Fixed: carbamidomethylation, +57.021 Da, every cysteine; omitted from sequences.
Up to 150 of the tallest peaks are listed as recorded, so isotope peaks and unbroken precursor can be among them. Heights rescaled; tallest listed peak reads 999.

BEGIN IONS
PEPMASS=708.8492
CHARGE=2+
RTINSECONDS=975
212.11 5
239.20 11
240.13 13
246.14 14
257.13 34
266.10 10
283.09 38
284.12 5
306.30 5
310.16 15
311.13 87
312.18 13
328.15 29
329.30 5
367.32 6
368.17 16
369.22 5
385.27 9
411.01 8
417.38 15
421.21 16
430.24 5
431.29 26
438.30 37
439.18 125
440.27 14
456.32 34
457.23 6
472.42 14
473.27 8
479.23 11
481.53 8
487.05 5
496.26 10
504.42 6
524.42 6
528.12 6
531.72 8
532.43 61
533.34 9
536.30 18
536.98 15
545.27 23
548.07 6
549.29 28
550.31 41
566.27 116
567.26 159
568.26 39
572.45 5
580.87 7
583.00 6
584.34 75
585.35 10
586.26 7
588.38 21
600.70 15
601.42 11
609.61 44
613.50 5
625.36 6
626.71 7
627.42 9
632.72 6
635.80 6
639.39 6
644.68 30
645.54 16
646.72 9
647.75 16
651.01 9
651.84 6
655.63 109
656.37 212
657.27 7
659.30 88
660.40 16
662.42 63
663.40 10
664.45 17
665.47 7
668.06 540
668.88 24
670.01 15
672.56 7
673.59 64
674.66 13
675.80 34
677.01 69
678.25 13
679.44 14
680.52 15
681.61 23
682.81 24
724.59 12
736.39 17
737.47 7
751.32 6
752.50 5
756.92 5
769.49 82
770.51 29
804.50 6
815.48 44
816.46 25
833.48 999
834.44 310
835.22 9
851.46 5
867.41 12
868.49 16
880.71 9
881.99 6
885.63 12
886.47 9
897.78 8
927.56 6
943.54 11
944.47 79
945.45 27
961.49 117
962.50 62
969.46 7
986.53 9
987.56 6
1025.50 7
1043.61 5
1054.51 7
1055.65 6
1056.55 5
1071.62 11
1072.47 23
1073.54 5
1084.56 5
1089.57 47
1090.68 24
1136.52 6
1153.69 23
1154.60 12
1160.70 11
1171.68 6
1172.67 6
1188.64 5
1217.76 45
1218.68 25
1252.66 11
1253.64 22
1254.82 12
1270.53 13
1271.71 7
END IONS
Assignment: QAGAQQPGM(ox)TGQVK
Est. probability: 0.98
Modifications: oxidation on M9; Theoretical neutral mass: 1415.6827 Da; Intensity explained: 54%; Cleavages seen: 7 of 13; Residues the ladder does not order: Q1-A2, P7-M9, G11-K14
Explained peaks:
ion	m/z
y4	431.29
y5	532.43
y8	833.48
y9	961.49
y10	1089.57
y10(2+)	545.27
y12	1217.76
b3	257.13
b4	328.15
b5	456.32
b6	584.34
y6-17	662.42
y8-18	815.48
y9-17	944.47
y10-17	1072.47
b4-17	311.13
b5-18	438.30
b5-17	439.18
b6-18	566.27
b6-17	567.26
b12-18	1153.69
b13-17	1253.64
b5-17 iso1	440.27
b5 iso1	457.23
y5 iso1	533.34
b6-17 iso1	568.26
b6 iso1	585.35
y8 iso1	834.44
y9-17 iso1	945.45
y9 iso1	962.50
y10-17 iso1	1073.54
y10 iso1	1090.68
b12-18 iso1	1154.60
y12 iso1	1218.68
b13-17 iso1	1254.82

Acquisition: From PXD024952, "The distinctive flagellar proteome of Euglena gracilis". The biological material was derived from Euglena gracilis. Sample details: strain: Z1; medium: Hutner's medium; material: flagellar fraction. The proteins were cleaved with trypsin. MS instrument: LTQ Orbitrap Velos | fragmentation: CID. Fragment masses are of low resolution, good to about 0.5 m/z.